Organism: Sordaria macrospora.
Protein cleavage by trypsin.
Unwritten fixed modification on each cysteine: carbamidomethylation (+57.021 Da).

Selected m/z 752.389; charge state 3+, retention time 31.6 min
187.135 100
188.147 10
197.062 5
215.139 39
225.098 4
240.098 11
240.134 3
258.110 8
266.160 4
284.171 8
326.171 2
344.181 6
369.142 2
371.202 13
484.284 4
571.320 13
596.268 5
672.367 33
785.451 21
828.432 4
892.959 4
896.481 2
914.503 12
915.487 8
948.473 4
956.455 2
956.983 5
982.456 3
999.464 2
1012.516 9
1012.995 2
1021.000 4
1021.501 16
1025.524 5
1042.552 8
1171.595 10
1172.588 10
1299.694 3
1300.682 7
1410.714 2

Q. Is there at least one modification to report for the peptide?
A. No, none.

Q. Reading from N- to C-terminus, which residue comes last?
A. Lysine (K)

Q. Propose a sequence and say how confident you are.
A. TLEQENLQKEQEITSLSHK (99%)

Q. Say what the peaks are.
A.
b2: 215.139
int(SH): 225.098
int(EQ-18): 240.098
int(EQ): 258.110
y2-18: 266.160
y2: 284.171
b3-18: 326.171
b3: 344.181
y3: 371.202
y4: 484.284
y5: 571.320
y6: 672.367
y7: 785.451
y8-18: 896.481
y8: 914.503
b8: 956.455
y17^2: 1021.000
y9-17: 1025.524
y9: 1042.552
y10: 1171.595
y11: 1299.694
y12-17: 1410.714